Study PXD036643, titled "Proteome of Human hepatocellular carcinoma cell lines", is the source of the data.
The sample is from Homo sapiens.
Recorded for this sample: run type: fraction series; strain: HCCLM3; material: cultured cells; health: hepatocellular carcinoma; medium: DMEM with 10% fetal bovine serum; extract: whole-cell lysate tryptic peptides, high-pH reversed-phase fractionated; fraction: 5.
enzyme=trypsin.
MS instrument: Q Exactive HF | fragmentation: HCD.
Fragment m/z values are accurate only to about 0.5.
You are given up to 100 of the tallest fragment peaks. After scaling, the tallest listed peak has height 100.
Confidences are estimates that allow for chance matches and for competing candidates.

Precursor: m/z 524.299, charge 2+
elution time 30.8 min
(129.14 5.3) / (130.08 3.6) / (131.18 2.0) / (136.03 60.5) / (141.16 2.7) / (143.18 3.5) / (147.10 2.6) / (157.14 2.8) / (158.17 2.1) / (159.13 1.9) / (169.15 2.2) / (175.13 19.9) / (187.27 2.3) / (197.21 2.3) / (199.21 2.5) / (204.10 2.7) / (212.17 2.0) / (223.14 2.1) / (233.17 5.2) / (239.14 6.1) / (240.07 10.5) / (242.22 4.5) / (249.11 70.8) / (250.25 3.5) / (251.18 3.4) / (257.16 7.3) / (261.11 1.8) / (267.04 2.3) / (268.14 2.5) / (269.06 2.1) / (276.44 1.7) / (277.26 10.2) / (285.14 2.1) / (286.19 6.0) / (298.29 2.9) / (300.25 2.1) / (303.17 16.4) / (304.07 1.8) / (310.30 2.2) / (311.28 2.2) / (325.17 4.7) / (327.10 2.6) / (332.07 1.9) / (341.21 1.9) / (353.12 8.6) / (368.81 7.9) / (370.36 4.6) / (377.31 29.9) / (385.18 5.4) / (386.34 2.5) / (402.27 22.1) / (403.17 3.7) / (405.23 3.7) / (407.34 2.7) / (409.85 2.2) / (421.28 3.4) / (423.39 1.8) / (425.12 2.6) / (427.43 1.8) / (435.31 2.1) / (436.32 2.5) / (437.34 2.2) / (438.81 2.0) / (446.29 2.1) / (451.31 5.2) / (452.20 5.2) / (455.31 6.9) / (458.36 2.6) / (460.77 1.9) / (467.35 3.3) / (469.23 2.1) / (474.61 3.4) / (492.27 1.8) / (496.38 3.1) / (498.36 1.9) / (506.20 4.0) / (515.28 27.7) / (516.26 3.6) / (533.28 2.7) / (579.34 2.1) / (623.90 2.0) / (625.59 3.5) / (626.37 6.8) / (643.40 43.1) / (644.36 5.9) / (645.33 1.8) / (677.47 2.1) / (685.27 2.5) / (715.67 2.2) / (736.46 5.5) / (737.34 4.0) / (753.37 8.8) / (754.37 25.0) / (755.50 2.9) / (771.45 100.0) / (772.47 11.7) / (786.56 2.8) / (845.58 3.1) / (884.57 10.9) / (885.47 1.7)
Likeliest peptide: YIQQIVQR - 99%
Modifications: none; Chemical formula: C47H78N14O13; Cleavages seen: 7 of 7; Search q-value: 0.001; Protein match: E3 ubiquitin-protein ligase RNF213 (RNF213, Q63HN8); Location: 2593-2600; Specificity: one end was not made by the enzyme; Order not fixed by the main ion series: none
Peak annotations:
m/z 175.13: y1
m/z 303.17: y2
m/z 402.27: y3
m/z 643.40: y5
m/z 771.45: y6
m/z 884.57: y7
m/z 277.26: b2
m/z 405.23: b3
m/z 533.28: b4
m/z 157.14: y1-H2O
m/z 285.14: y2-H2O
m/z 286.19: y2-NH3
m/z 626.37: y5-NH3
m/z 754.37: y6-NH3
m/z 249.11: a2
m/z 377.31: a3
m/z 403.17: y3 isotope
m/z 644.36: y5 isotope
m/z 755.50: y6-NH3 isotope
m/z 772.47: y6 isotope
m/z 885.47: y7 isotope